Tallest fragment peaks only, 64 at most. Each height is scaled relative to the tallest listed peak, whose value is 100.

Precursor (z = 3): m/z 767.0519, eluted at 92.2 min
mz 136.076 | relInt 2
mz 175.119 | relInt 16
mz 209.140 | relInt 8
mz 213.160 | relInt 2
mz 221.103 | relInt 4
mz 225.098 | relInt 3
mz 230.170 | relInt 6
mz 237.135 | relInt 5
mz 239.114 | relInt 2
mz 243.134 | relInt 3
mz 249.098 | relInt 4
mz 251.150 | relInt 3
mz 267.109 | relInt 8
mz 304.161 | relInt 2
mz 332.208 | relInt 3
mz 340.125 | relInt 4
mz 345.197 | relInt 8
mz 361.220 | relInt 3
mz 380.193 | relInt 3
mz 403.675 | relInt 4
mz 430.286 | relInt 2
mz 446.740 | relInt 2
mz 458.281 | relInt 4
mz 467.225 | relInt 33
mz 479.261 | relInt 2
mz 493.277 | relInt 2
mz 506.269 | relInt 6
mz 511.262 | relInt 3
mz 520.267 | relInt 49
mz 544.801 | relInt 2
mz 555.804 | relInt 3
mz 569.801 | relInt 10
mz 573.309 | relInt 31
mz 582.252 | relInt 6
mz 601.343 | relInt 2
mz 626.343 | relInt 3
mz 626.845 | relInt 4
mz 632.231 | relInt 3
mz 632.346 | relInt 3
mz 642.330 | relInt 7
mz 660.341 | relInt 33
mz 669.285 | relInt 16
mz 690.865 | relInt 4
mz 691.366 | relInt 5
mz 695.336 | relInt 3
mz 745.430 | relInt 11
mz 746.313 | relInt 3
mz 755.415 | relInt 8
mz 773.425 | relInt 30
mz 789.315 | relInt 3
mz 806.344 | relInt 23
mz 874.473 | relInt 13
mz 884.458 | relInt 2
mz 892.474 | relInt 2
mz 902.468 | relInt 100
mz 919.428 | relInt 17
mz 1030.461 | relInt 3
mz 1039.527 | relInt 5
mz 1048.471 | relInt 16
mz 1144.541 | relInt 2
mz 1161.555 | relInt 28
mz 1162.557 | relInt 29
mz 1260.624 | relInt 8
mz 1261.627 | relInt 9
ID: [TMT6plex]-DLDSLEHVLEIHSDYER [high, 99%]
Mods: a TMT 6/10/11-plex tag on the N-terminus
Elemental formula: C97[13C]4H156N25[15N]O35
Calculated mass: 2298.1331 Da
Mass error: +0.3 ppm
Intensity explained: 94%
Cleavages seen: 16 of 16
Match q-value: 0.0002
Residues the ladder does not order: none
Ion assignments:
175.119	y1
304.161	y2
467.225	y3
582.252	y4
669.285	y5
806.344	y6
403.675	y6++
919.428	y7
1048.471	y8
1161.555	y9
1260.624	y10
345.197	b1
458.281	b2
573.309	b3
660.341	b4
773.425	b5
902.468	b6
1039.527	b7
520.267	b7++
569.801	b8++
626.343	b9++
690.865	b10++
789.315	y6-NH3
1030.461	y8-H2O
642.330	b4-H2O
755.415	b5-H2O
884.458	b6-H2O
511.262	b7-H2O++
430.286	a2
632.346	a4
745.430	a5
874.473	a6
209.140	HV-CO internal
213.160	VL internal
225.098	HS internal
237.135	HV internal
239.114	EH-CO internal
243.134	LE internal
249.098	EH-H2O internal
251.150	IH internal
267.109	EH internal
340.125	HSD internal
380.193	LEH internal
479.261	LEHV internal
493.277	LEIH internal
136.076	immonium Y
230.170	cleaved tag
626.845	b9++ isotope
691.366	b10++ isotope
1162.557	y9 isotope
1261.627	y10 isotope

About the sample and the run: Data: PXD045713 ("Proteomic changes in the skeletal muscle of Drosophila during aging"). The sample derives from Drosophila melanogaster. Experimental condition: run type: fraction series; strain: w1118; material: thorax (skeletal muscle), male; mixed conditions: age 1 week and 8 weeks; fraction: 9. The peptides come from proteins digested with trypsin. Spectra from Orbitrap Fusion, fragmentation method HCD.